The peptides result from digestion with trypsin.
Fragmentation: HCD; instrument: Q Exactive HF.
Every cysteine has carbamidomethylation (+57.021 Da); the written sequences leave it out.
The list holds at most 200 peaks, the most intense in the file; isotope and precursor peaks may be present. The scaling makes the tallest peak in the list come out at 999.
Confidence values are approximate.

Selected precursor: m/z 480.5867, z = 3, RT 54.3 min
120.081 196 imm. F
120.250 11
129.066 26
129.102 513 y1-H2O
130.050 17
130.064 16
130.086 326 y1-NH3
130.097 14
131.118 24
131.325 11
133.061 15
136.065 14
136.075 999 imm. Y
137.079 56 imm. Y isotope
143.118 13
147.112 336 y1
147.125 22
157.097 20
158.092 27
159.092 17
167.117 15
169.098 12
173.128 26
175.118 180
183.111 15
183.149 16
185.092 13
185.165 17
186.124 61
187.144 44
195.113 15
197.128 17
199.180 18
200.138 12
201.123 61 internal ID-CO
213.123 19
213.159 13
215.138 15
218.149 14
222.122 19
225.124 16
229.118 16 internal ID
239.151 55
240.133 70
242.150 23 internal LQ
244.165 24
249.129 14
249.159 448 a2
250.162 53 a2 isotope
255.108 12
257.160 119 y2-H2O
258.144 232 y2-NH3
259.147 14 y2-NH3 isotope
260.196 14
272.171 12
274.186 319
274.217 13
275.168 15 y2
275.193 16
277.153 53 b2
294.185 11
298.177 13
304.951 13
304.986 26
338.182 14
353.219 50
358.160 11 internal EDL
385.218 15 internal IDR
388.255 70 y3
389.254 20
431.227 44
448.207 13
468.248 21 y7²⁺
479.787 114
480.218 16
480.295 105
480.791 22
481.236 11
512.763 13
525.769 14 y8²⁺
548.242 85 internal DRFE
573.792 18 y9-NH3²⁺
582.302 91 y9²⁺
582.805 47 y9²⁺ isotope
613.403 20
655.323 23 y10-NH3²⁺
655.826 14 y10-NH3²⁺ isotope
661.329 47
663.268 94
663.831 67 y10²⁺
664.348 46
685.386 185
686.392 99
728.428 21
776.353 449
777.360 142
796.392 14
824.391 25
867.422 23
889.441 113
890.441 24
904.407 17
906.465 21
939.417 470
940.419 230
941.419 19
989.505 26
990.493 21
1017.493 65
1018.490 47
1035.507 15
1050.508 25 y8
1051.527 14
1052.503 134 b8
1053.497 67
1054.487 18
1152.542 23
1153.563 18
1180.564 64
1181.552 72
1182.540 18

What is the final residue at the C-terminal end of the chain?
That is lysine (K).

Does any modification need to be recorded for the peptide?
Modifications to report: none.

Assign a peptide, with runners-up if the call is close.
IYIDRFEDLQK, probability 99%

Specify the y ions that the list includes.
y1, y2, y3, y7, y8, y9 and y10.

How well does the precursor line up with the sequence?
theoretical_mz=480.5892; error=-5.1 ppm.

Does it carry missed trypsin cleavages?
1 in total, after R5.

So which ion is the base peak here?
m/z 136.075 is assigned as imm. Y, that is, the immonium ion of tyrosine.